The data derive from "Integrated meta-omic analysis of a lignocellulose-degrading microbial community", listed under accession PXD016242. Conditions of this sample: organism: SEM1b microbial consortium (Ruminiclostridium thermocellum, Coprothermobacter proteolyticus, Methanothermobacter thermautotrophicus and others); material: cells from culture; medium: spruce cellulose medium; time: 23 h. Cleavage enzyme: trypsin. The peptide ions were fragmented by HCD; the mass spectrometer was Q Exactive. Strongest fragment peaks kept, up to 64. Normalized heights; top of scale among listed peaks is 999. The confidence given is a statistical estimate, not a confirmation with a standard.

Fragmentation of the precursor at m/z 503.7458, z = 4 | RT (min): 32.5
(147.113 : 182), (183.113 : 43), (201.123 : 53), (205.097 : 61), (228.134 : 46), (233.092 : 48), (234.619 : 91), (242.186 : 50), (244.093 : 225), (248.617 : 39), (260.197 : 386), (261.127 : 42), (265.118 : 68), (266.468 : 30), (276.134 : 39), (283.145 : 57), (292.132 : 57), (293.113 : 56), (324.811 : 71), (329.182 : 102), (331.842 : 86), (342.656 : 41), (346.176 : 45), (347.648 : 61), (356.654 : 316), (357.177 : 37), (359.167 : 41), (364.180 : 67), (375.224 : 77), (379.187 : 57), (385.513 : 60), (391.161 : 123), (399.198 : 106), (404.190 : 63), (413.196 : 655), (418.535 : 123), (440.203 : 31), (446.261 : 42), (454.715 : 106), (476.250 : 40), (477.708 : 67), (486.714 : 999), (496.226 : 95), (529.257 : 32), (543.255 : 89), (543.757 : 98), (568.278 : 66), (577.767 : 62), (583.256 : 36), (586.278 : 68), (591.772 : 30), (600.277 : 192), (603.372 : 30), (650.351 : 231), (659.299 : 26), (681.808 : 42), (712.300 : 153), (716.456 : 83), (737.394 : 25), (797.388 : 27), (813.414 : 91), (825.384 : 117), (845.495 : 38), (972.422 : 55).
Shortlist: {"SRDHSELM[Oxidation]LNYFGADIK": "near certain"}
Modifications: oxidation on M8
Elemental formula: C87H134N24O29S
Precursor mass error: +3.6 ppm
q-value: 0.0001
Taxon: Acetivibrio thermocellus
Measured neutral mass: 2010.954 Da
Residues the ladder does not order: S1-D3, F12-G13
Explained peaks:
- y1, 147.113
- int. FG, 205.097
- int. LN, 228.134
- y2-H2O, 242.186
- int. GAD, 244.093
- b4²⁺, 248.617
- y2, 260.197
- int. LM[Oxidation], 261.127
- int. FGA, 276.134
- b5²⁺, 292.132
- b8³⁺, 324.811
- b6-H2O²⁺, 347.648
- b6²⁺, 356.654
- int. GADI, 357.177
- b3, 359.167
- y3, 375.224
- int. FGAD, 391.161
- b7-H2O²⁺, 404.190
- b7²⁺, 413.196
- y4, 446.261
- b8-H2O²⁺, 477.708
- b8²⁺, 486.714
- b4, 496.226
- b9²⁺, 543.255
- b9²⁺+i, 543.757
- b5, 583.256
- b10²⁺, 600.277
- y6, 650.351
- b11²⁺, 681.808
- b6, 712.300
- a7, 797.388
- y7, 813.414
- b7, 825.384
- b8, 972.422